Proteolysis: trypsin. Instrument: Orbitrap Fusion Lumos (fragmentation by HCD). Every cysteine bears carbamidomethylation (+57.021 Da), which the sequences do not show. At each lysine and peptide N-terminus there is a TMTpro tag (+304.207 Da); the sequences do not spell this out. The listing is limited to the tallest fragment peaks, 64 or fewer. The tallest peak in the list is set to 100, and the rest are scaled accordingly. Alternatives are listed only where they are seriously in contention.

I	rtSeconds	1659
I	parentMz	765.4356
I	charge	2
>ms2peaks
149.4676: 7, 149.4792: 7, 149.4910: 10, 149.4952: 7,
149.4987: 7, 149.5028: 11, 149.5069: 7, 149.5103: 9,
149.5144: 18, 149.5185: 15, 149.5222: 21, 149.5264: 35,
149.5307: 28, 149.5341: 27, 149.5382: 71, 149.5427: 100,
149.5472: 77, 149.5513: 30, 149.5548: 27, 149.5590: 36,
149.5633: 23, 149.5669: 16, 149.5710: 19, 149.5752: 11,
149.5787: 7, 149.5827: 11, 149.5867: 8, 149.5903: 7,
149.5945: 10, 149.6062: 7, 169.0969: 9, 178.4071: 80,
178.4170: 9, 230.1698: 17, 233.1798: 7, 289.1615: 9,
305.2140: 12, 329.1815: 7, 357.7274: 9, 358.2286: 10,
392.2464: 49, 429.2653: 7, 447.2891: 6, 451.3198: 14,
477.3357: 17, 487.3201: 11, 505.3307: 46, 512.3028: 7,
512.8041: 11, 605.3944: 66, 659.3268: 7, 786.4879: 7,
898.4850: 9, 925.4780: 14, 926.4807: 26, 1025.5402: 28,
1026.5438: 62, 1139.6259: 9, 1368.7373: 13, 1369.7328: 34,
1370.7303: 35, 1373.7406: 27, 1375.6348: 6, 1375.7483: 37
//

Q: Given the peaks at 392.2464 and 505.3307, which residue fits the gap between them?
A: The step is 113.0843; leucine or isoleucine (L/I) has residue mass 113.0841 and matches it.

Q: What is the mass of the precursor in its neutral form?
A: Neutral mass: 1528.857 Da; formula: (m/z − 1.00728) × 2.

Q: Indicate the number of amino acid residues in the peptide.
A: It contains 8 residues.

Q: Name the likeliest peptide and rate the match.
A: SLPYCPGK (0.90)

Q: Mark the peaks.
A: y1 (451.3198), y3 (605.3944), y6 (1025.5402), b1 (392.2464), b2 (505.3307), b5 (925.4780), b2-H2O (487.3201), a2 (477.3357), tag ion (305.2140)

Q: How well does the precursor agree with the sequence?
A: Using the theoretical m/z of 765.4357, one obtains an error of -0.2 ppm.

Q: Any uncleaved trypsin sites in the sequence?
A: No missed cleavages.

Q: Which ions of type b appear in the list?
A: b1, b2 and b5.